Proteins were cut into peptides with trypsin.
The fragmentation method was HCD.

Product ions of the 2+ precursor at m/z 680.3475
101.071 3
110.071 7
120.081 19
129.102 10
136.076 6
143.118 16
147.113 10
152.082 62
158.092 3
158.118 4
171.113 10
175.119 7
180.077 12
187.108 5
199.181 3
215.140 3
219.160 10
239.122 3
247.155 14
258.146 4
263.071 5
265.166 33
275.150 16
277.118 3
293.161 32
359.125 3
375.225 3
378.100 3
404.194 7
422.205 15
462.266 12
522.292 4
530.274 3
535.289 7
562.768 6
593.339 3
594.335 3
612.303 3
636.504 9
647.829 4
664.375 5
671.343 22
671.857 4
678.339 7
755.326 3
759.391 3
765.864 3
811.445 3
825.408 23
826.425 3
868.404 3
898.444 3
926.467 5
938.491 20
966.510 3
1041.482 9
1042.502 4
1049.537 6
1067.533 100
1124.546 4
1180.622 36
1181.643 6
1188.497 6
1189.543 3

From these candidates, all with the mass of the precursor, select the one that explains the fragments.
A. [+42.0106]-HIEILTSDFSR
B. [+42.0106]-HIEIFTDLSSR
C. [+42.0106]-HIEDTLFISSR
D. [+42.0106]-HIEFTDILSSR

Candidate B. Matched b and y ions by option: 9 for A, 12 for B, 9 for C and 9 for D.

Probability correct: 99%
Fragment assignments:
y1 175.12
y4 462.27
y6 678.34
y7 825.41
y8 938.49
y9 1067.53
y10 1180.62
b1 180.08
b2 293.16
b3 422.21
b4 535.29
b7 898.44
y1-NH3 158.09
y9-H2O 1049.54
b2-H2O 275.15
b3-H2O 404.19
a1 152.08
a2 265.17
p-H2O^2 671.34
imm(H) 110.07
imm(F) 120.08